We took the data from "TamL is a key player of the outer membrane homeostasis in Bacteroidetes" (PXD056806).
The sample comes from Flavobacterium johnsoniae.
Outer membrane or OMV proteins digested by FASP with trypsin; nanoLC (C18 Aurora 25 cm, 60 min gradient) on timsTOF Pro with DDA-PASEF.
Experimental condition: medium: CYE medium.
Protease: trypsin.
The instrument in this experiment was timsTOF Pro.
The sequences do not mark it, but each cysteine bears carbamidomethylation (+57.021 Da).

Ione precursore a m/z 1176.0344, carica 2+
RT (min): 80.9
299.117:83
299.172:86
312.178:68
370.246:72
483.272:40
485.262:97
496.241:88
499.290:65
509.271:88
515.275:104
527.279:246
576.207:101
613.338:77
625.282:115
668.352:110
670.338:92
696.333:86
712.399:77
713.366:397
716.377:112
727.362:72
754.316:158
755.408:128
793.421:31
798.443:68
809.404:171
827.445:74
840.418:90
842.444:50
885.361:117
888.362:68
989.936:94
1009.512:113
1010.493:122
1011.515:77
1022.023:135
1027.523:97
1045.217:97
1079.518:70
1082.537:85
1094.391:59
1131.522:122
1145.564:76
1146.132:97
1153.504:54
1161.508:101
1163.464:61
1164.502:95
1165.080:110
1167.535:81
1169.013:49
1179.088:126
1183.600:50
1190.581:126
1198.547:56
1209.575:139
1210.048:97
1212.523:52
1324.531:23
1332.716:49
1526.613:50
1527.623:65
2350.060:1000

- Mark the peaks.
  496.241: y4
625.282: y5
754.316: y6
885.361: y7
1324.531: y10
299.172: b3
527.279: b5
713.366: b6
1027.523: b9
1190.581: b10
1131.522: y18-H2O 2+
509.271: b5-H2O
696.333: b6-NH3
809.404: b7-NH3
1009.512: b9-H2O
1010.493: b9-NH3
499.290: a5
1167.535: p-NH3 2+

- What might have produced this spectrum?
  ALNVEWISNYFEMEEADYK 0.99

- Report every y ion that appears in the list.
  y4, y5, y6, y7 and y10.

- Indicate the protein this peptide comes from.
  Transcriptional regulator, MarR family with acetyltransferase activity (SAMN05444388_10775, A0A1M5QMD6), residues 179 to 197.

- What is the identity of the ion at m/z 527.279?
  The ion b5 gives the peak at m/z 527.279; it corresponds to the first 5 residues (ALNVE), charge 1+.